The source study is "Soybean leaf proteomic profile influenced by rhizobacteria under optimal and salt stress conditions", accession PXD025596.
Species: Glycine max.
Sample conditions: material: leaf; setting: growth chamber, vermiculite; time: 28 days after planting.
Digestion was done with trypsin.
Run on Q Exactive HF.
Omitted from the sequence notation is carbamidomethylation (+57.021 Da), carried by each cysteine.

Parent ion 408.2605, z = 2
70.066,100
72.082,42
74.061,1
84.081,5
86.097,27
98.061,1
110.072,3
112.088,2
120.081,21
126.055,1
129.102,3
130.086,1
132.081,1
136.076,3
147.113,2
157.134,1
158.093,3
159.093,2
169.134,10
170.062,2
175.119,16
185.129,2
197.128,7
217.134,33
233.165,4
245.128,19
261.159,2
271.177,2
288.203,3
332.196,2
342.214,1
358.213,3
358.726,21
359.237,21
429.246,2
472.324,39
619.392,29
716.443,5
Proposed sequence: VPFIAIR
Estimated probability: 98%
Mods: none
Calculated monoisotopic mass: 814.5065 Da
Mass error: -0.1 ppm
Cleavages seen: 6 of 6
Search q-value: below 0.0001
Peak identities: 175.119 is y1; 288.203 is y2; 359.237 is y3; 472.324 is y4; 619.392 is y5; 716.443 is y6; 358.726 is y6 2+; 197.128 is b2; 158.093 is y1-NH3; 271.177 is y2-NH3; 342.214 is y3-NH3; 169.134 is a2; 157.134 is internal IA-CO; 185.129 is internal IA; 217.134 is internal PF-CO; 233.165 is internal FI-CO; 245.128 is internal PF; 261.159 is internal FI; 332.196 is internal FIA; 358.213 is internal PFI; 429.246 is internal PFIA; 70.066 is P immonium; 72.082 is V immonium; 86.097 is L/I immonium; 112.088 is R-NH3 immonium; 120.081 is F immonium